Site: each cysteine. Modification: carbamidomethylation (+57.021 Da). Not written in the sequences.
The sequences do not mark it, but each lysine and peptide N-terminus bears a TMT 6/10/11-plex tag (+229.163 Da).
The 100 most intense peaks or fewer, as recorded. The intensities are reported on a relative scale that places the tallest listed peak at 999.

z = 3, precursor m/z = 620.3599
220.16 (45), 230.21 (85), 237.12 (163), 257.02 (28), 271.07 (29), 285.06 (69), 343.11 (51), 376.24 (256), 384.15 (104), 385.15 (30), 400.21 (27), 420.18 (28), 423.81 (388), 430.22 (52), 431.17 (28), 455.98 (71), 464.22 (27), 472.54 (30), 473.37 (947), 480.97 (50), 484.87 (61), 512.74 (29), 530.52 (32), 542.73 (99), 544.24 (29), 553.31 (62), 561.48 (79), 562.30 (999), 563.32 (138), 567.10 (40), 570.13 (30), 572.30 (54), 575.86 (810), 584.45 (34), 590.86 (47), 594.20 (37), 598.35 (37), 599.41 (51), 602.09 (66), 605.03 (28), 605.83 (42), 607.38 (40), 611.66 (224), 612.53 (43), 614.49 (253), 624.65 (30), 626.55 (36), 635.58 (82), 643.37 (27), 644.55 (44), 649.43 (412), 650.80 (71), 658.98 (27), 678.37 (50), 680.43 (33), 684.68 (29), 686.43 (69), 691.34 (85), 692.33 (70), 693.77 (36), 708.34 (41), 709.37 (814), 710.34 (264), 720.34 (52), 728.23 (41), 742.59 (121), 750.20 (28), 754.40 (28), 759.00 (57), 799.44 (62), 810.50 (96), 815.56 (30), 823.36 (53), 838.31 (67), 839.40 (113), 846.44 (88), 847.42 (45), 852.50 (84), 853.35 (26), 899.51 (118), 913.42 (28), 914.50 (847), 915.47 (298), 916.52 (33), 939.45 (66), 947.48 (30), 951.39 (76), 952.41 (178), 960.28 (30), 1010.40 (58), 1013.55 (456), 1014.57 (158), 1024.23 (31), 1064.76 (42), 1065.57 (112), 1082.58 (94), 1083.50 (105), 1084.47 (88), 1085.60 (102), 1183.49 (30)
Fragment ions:
ion	m/z
y1	376.24
y4++	423.81
y5++	473.37
y2	562.30
y2 isotope	563.32
b3	572.30
b8++	575.86
prec-H2O+++	614.49
b9++	649.43
b4	686.43
y3-H2O	691.34
y9++	708.34
y3	709.37
y3 isotope	710.34
b10++	742.59
y10++	759.00
b5	799.44
y4	846.44
y4 isotope	847.42
b6	914.50
b6 isotope	915.47
b7	1013.55
b7 isotope	1014.57
Best match: ITQNLDVHFWK
Chance of being right: 99%
Runners-up: -
Theoretical neutral mass: 1858.0507 Da
Intensity explained: 64%
Bond coverage: 10 of 10
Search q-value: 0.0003
From protein: Hormone-sensitive lipase (LIPE, Q05469)
Organism: Homo sapiens

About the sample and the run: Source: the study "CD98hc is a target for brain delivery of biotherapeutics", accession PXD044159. Sampled organism(s): Homo sapiens. Proteins were digested with trypsin. Spectra were recorded on Orbitrap Fusion using CID fragmentation. Fragment masses are of low resolution, good to about 0.5 m/z.